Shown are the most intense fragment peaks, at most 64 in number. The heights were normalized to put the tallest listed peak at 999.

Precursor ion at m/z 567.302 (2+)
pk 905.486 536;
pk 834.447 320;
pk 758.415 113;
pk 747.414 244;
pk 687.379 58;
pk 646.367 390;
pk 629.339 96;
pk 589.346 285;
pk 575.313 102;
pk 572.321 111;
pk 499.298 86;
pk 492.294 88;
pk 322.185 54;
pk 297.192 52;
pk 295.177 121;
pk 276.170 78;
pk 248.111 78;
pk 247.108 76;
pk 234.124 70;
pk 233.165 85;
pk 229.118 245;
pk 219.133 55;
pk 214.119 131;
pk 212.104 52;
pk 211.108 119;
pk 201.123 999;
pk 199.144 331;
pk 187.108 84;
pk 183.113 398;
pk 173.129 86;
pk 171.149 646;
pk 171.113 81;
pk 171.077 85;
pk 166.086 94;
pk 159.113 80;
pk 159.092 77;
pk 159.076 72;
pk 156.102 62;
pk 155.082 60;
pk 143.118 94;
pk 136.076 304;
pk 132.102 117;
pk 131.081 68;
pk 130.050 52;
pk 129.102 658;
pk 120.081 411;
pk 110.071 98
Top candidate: EVASTGPGIRF - 0.99
Modifications: none
Calculated mass: 1132.5877 Da
Matched intensity: 53%
Neutral mass: 1132.589 Da
Fragment assignments:
120.081 Imm-F
131.081 int(AS-CO)
143.118 int(VA-CO)
155.082 int(GP)
159.076 int(AS)
166.086 y1
171.113 int(VA)
201.123 a2
211.108 b2-H2O
212.104 int(GPG)
229.118 b2
295.177 y5 2+
322.185 y2
492.294 y4
572.321 y5-NH3
589.346 y5
629.339 y6-NH3
646.367 y6
747.414 y7
834.447 y8
905.486 y9

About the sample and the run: Origin (species): Medicago x varia. Peptides from in vitro digestion extracted as in published meat-digestion protocol; identification by high-resolution LC-MS/MS (LTQ Orbitrap Velos, Q Exactive HF), label-free quantitation of peptidomic and proteomic data. The workflow contained no protease digestion step.